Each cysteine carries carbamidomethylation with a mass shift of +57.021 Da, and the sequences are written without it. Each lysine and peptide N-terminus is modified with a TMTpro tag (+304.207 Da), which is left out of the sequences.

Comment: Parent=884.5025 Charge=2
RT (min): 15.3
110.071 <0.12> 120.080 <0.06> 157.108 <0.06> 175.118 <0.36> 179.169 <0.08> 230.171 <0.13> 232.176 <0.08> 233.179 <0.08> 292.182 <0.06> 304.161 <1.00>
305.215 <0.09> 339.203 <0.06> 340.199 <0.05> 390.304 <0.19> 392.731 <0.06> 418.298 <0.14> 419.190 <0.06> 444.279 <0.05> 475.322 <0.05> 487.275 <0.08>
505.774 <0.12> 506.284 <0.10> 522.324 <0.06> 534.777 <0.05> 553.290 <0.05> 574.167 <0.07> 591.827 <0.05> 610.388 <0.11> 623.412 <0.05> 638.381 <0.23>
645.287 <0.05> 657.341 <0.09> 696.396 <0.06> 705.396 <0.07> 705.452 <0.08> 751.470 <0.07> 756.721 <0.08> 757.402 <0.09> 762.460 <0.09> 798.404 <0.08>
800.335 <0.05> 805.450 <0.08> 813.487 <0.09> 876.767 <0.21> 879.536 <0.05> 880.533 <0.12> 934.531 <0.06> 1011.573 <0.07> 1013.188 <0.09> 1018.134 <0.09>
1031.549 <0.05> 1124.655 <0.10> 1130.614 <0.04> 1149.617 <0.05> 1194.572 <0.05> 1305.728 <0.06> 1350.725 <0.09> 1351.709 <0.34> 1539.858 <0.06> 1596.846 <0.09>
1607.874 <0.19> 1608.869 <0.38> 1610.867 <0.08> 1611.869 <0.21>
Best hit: IGYLGAMLLLDER
Posterior probability: 0.99
Other contenders: none
Formula: C74[13C]7H135N17[15N]2O22S
Monoisotopic mass: 1766.9925 Da
Bonds covered: 8 of 12
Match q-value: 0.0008
Protein match: AP-1 complex subunit gamma-1 (AP1G1, O43747)
Protein positions: 84-96
Assigned peaks:
110.071 <0.12>(?) 120.080 <0.06>(?) 157.108 <0.06>(y1-H2O) 175.118 <0.36>(y1) 179.169 <0.08>(?) 230.171 <0.13>(?) 232.176 <0.08>(?) 233.179 <0.08>(?) 292.182 <0.06>(?) 304.161 <1.00>(y2)
305.215 <0.09>(intact tag) 339.203 <0.06>(?) 340.199 <0.05>(?) 390.304 <0.19>(a1) 392.731 <0.06>(?) 418.298 <0.14>(b1) 419.190 <0.06>(y3) 444.279 <0.05>(?) 475.322 <0.05>(b2) 487.275 <0.08>(?)
505.774 <0.12>(?) 506.284 <0.10>(?) 522.324 <0.06>(?) 534.777 <0.05>(?) 553.290 <0.05>(?) 574.167 <0.07>(?) 591.827 <0.05>(?) 610.388 <0.11>(a3) 623.412 <0.05>(?) 638.381 <0.23>(b3)
645.287 <0.05>(?) 657.341 <0.09>(?) 696.396 <0.06>(?) 705.396 <0.07>(?) 705.452 <0.08>(?) 751.470 <0.07>(b4) 756.721 <0.08>(?) 757.402 <0.09>(?) 762.460 <0.09>(?) 798.404 <0.08>(?)
800.335 <0.05>(?) 805.450 <0.08>(?) 813.487 <0.09>(?) 876.767 <0.21>(?) 879.536 <0.05>(b6) 880.533 <0.12>(?) 934.531 <0.06>(?) 1011.573 <0.07>(?) 1013.188 <0.09>(?) 1018.134 <0.09>(?)
1031.549 <0.05>(?) 1124.655 <0.10>(?) 1130.614 <0.04>(y10) 1149.617 <0.05>(?) 1194.572 <0.05>(?) 1305.728 <0.06>(?) 1350.725 <0.09>(y12) 1351.709 <0.34>(?) 1539.858 <0.06>(?) 1596.846 <0.09>(?)
1607.874 <0.19>(?) 1608.869 <0.38>(?) 1610.867 <0.08>(?) 1611.869 <0.21>(?)

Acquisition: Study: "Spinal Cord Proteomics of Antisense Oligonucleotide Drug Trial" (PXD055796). The origin of the sample is Homo sapiens. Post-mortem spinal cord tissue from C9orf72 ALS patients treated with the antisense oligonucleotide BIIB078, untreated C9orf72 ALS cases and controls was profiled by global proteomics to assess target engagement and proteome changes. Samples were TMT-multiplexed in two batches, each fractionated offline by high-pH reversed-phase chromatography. The sample: run type: fraction series; material: spinal cord tissue; extract: high-pH reversed-phase peptide fraction; fraction: 24. Protease: trypsin. MS/MS on Orbitrap Astral, fragmentation by HCD.